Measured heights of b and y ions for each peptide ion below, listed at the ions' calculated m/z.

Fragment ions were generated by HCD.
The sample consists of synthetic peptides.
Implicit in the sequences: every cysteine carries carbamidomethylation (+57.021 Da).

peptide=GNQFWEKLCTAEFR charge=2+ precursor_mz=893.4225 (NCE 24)
175.119 160 y1
300.130 389 b3
322.187 601 y2
447.199 404 b4
451.230 123 y3
522.267 167 y4
623.315 238 y5
633.278 359 b5
670.327 296 y10^2
743.861 473 y11^2
762.321 350 b6
783.345 798 y6
807.890 468 y12^2
864.912 34 y13^2
890.416 113 b7
896.429 999 y7
1003.500 401 b8
1024.524 795 y8
1153.567 708 y9
1163.530 127 b9
1264.578 42 b10
1335.615 45 b11
1339.646 568 y10
1464.658 175 b12
1486.715 168 y11

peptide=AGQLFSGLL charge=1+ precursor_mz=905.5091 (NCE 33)
129.066 83 b2
132.102 16 y1
245.186 59 y2
257.124 999 b3
302.207 23 y3
370.208 292 b4
517.277 69 b5
536.308 43 y5
604.309 46 b6
661.330 61 b7
774.414 36 b8

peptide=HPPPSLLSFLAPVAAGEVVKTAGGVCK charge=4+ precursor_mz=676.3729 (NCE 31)
147.113 25 y1
307.143 76 y2
315.174 9 b6^2
371.716 48 b7^2
410.721 7 y8^2
415.232 85 b8^2
460.255 7 y9^2
463.233 14 y4
488.766 37 b9^2
514.948 262 y16^3
516.257 35 b5
520.255 33 y5
538.628 37 y17^3
545.308 72 b10^2
574.311 7 y11^2
576.322 12 y18^3
580.827 30 b11^2
591.292 25 y6
602.821 38 y12^2
625.345 16 y19^3
629.341 142 b6
629.353 142 b12^2
638.340 61 y13^2
673.858 230 y14^2
692.340 54 y7
723.393 100 y15^2
742.425 83 b7
771.919 999 y16^2
807.438 313 y17^2
820.435 52 y8
823.458 10 y25^3
829.457 126 b8
863.980 87 y18^2
919.503 51 y9
937.514 21 y19^2
976.525 204 b9
981.030 25 y20^2
1018.571 28 y10
1089.609 43 b10
1147.614 11 y11
1160.646 62 b11
1204.635 48 y12
1275.673 36 y13
1346.710 31 y14
1542.831 8 y16

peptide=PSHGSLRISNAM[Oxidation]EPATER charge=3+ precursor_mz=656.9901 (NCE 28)
175.119 116 y1
185.092 67 b2
287.153 104 y5^2
322.151 103 b3
368.198 39 b7^2
468.257 52 b9^2
560.797 100 b11^2
573.299 329 y5
634.314 97 b12^2
695.841 63 y12^2
698.836 176 b13^2
702.342 91 y6
752.383 69 y13^2
795.899 189 y14^2
824.410 999 y15^2
892.939 243 y16^2
936.455 273 y17^2

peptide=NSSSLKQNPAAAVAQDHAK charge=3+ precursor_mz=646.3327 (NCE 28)
147.113 78 y1
202.082 280 b2
384.704 127 y7^2
430.217 167 b8^2
455.741 154 y9^2
470.236 249 y4
478.743 316 b9^2
514.262 496 b10^2
539.786 172 y11^2
549.781 514 b11^2
585.299 999 b12^2
598.294 123 y5
617.325 109 b6
634.833 96 b13^2
669.331 844 y6
670.352 207 b14^2
724.884 84 y14^2
768.400 550 y7
824.942 104 y16^2
839.437 522 y8
859.427 448 b8
860.424 260 b17^2
868.458 236 y17^2
910.474 795 y9

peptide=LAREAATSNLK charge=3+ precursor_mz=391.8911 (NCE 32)
147.113 756 y1
185.128 67 b2
235.640 50 b4^2
260.197 479 y2
271.158 30 b5^2
281.663 29 y5^2
341.230 224 b3
374.240 207 y3
417.222 29 y8^2
457.738 25 b9^2
461.272 757 y4
470.272 406 b4
495.272 155 y9^2
530.791 999 y10^2
541.309 799 b5
562.320 759 y5
612.346 454 b6
633.357 198 y6
800.426 27 b8
833.436 40 y8
914.469 129 b9

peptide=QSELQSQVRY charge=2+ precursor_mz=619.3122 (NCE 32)
182.081 22 y1
216.098 182 b2
338.182 231 y2
345.140 142 b3
437.251 160 y3
458.225 38 b4
528.775 196 b9^2
565.309 176 y4
652.341 999 y5
780.400 777 y6
893.484 480 y7
1022.527 453 y8
1109.559 241 y9

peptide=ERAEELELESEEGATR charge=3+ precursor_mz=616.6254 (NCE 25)
175.119 41 y1
276.167 101 y2
347.204 60 y3
375.175 32 y7^2
404.225 291 y4
429.204 164 b7^2
439.696 14 y8^2
485.746 149 b8^2
496.238 78 y9^2
533.268 320 y5
550.267 129 b9^2
593.783 62 b10^2
615.273 97 b5
617.302 999 y11^2
658.304 14 b11^2
662.310 187 y6
722.826 13 b12^2
728.357 184 b6
749.342 616 y7
857.400 689 b7
878.385 305 y8
970.484 227 b8
991.469 93 y9
1099.527 132 b9
1186.559 15 b10

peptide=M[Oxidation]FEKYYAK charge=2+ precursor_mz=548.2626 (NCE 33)
147.113 999 y1
218.150 643 y2
295.111 437 b2
381.213 381 y3
401.211 47 y6^2
424.154 326 b3
474.745 236 y7^2
544.277 530 y4
552.249 70 b4
672.372 471 y5
715.312 240 b5
801.414 857 y6
878.375 194 b6
948.483 294 y7

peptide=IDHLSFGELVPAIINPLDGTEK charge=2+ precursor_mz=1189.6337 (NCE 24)
276.155 11 y2
366.177 136 b3
377.203 8 y3
434.225 144 y4
479.261 181 b4
549.251 30 y5
566.293 104 b5
713.362 115 b6
759.388 146 y7
770.383 50 b7
873.431 128 y8
899.426 172 b8
986.515 95 y9
1012.510 324 b9
1075.578 112 y20^2
1099.599 44 y10
1111.578 908 b10
1133.092 21 y21^2
1170.636 18 y11
1267.689 999 y12
1279.668 28 b12
1366.758 172 y13
1392.752 42 b13
1479.842 83 y14
1505.836 42 b14
1608.884 28 y15
1619.879 33 b15
1665.906 83 y16
1812.974 31 y17
1900.006 50 y18
1945.043 17 b18

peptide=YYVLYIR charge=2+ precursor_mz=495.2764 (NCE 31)
175.119 74 y1
288.203 32 y2
327.134 273 b2
332.213 4 y5^2
426.202 42 b3
451.266 187 y3
539.286 4 b4
564.350 472 y4
663.419 999 y5
826.482 233 y6

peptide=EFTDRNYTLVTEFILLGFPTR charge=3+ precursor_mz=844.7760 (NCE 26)
175.119 39 y1
277.118 19 b2
373.219 209 y3
378.166 49 b3
514.228 21 b8^2
520.288 326 y4
570.770 67 b9^2
577.309 999 y5
620.304 72 b10^2
670.828 66 b11^2
690.393 361 y6
735.349 218 b12^2
803.477 296 y7
808.883 231 b13^2
865.425 121 b14^2
916.561 131 y8
921.967 36 b15^2
926.400 24 b7
1027.448 52 b8
1063.630 116 y9
1140.532 95 b9
1192.672 34 y10
1239.600 172 b10
1293.720 57 y11
1340.648 34 b11
1469.691 48 b12
1616.759 45 b13

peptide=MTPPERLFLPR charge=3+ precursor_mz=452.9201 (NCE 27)
175.119 6 y1
233.095 71 b2
272.172 6 y2
385.256 2 y3
401.258 9 y6^2
465.780 9 y7^2
514.306 254 y8^2
532.324 4 y4
562.832 999 y9^2
613.356 122 y10^2
645.408 3 y5

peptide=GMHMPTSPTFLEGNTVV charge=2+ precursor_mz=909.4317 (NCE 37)
118.086 12 y1
217.155 67 y2
326.128 999 b3
457.169 390 b4
544.239 59 b10^2
655.269 24 b6
742.301 122 b7
940.402 113 b9
1087.470 224 b10
1200.554 107 b11
1329.597 87 b12